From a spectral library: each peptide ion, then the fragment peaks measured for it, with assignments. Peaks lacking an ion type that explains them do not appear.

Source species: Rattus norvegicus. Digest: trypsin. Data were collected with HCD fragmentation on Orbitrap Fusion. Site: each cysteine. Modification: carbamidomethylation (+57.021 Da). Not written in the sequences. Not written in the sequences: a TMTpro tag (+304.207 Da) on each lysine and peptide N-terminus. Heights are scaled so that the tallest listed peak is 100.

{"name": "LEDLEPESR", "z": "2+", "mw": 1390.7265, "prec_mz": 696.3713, "ms2": [[158.092,18,"y1-NH3"],[175.119,74,"y1"],[245.124,12,"y2-NH3"],[262.151,89,"y2"],[305.214,44,"tag ion"],[390.304,18,"a1"],[418.298,61,"b1"],[471.220,33,"y4-NH3"],[488.246,100,"y4"],[547.341,10,"b2"],[662.368,42,"b3"],[730.372,70,"y6"],[775.451,17,"b4"],[845.400,22,"y7"],[904.494,31,"b5"],[974.442,8,"y8"],[1130.587,7,"b7"]]}
Assignment confidence: confident, 99%

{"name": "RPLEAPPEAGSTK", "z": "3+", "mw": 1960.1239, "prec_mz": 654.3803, "ms2": [[305.214,96,"tag ion"],[324.155,22,"internal-PPE"],[395.192,16,"internal-EAPP"],[400.751,68,"b4 2+"],[436.269,39,"b5 2+"],[451.319,100,"y1"],[461.315,42,"b1"],[484.796,76,"b6 2+"],[485.297,86,"b6 2+ iso1"],[533.323,27,"b7 2+"],[539.245,11,"internal-PPEAGS"],[545.806,39,"y8 2+"],[546.308,44,"y8 2+ iso1"],[552.367,40,"y2"],[597.844,60,"b8 2+"],[598.344,61,"b8 2+ iso1"],[633.361,19,"b9 2+"],[633.863,27,"b9 2+ iso1"],[639.398,28,"y3"],[648.711,14,"prec-NH3 3+"],[661.873,15,"b10 2+"],[696.420,57,"y4"],[767.457,48,"y5"],[772.497,18,"a4"],[783.467,25,"b4-NH3"],[800.494,76,"b4"],[843.536,27,"a5"],[854.505,26,"b5-NH3"],[871.531,52,"b5"],[896.499,19,"y6"],[993.552,23,"y7"],[1090.600,21,"y8"],[1166.682,18,"a8"],[1194.678,22,"b8"],[1482.819,10,"y12-H2O"],[1483.821,11,"y12-H2O iso1"]]}
Assignment confidence: confident, 99%

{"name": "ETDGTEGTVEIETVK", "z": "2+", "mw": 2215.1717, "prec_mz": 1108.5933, "ms2": [[305.214,27,"tag ion"],[330.165,2,"internal-TVE"],[387.187,2,"internal-EGTV"],[406.262,12,"a1"],[434.257,49,"b1"],[451.320,100,"y1"],[507.310,5,"a2"],[535.304,11,"b2"],[550.388,25,"y2"],[650.331,63,"b3"],[651.435,38,"y3"],[707.352,9,"b4"],[762.467,7,"y4-H2O"],[780.406,6,"a5"],[780.478,26,"y4"],[790.390,3,"b5-H2O"],[808.400,17,"b5"],[893.562,16,"y5"],[909.448,5,"a6"],[919.438,3,"b6-H2O"],[937.443,22,"b6"],[994.465,9,"b7"],[1004.595,4,"y6-H2O"],[1022.605,15,"y6"],[1067.517,4,"a8"],[1077.500,6,"b8-H2O"],[1078.503,7,"b8-H2O iso1"],[1095.511,17,"b8"],[1100.088,23,"prec-NH3 2+"],[1121.670,3,"y7"],[1176.569,5,"b9-H2O"],[1194.581,10,"b9"],[1195.583,13,"b9 iso1"],[1279.741,3,"y9"],[1305.610,2,"b10-H2O"],[1306.615,3,"b10-H2O iso1"],[1323.623,19,"b10"],[1324.626,22,"b10 iso1"],[1436.705,4,"b11"],[1565.745,4,"b12"],[1566.748,8,"b12 iso1"],[1566.856,3,"y12"],[1747.851,2,"b14-H2O"],[1748.853,3,"b14-H2O iso1"]]}
Assignment confidence: confident, 99%

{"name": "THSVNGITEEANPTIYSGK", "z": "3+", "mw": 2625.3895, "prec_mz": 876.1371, "ms2": [[136.076,5,"Imm-Y"],[294.181,6,"internal-PTI-H2O"],[305.214,63,"tag ion"],[306.675,6,"b3-H2O 2+"],[312.192,6,"internal-PTI"],[315.680,26,"b3 2+"],[356.209,9,"b4-H2O 2+"],[360.140,12,"internal-TEE"],[365.215,5,"b4 2+"],[406.262,9,"b1"],[422.236,16,"b5 2+"],[431.177,5,"internal-TEEA"],[450.746,100,"b6 2+"],[451.320,50,"y1"],[507.288,23,"b7 2+"],[508.341,44,"y2"],[525.312,5,"b2-H2O"],[543.320,19,"b2"],[548.807,26,"b8-H2O 2+"],[557.812,11,"b8 2+"],[595.373,56,"y3"],[613.328,16,"b9-H2O 2+"],[622.333,15,"b9 2+"],[630.352,13,"b3"],[678.345,7,"b10-NH3 2+"],[686.854,36,"b10 2+"],[722.372,15,"b11 2+"],[729.420,19,"b4"],[758.436,69,"y4"],[779.395,8,"b12 2+"],[779.896,11,"b12 2+ iso1"],[843.463,11,"b5"],[871.520,13,"y5"],[900.485,10,"b6"],[972.567,6,"y6"],[985.573,8,"a7"],[1013.568,18,"b7"],[1069.619,20,"y7"]]}
Assignment confidence: confident, 99%

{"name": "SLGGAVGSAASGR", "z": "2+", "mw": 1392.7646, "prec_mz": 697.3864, "ms2": [[158.092,14,"y1-NH3"],[175.119,24,"y1"],[302.146,8,"y3-NH3"],[305.214,49,"tag ion"],[364.252,14,"a1"],[390.210,6,"y4"],[392.246,100,"b1"],[461.246,6,"y5"],[505.331,11,"b2"],[562.352,7,"b3"],[601.363,9,"b4-H2O"],[605.300,7,"y7"],[619.374,6,"b4"],[688.384,6,"prec-H2O 2+"],[690.410,29,"b5"],[704.367,5,"y8"],[789.478,12,"b6"],[832.427,6,"y10"],[846.499,5,"b7"],[889.447,21,"y11"],[1002.529,12,"y12"]]}
Assignment confidence: confident, 99%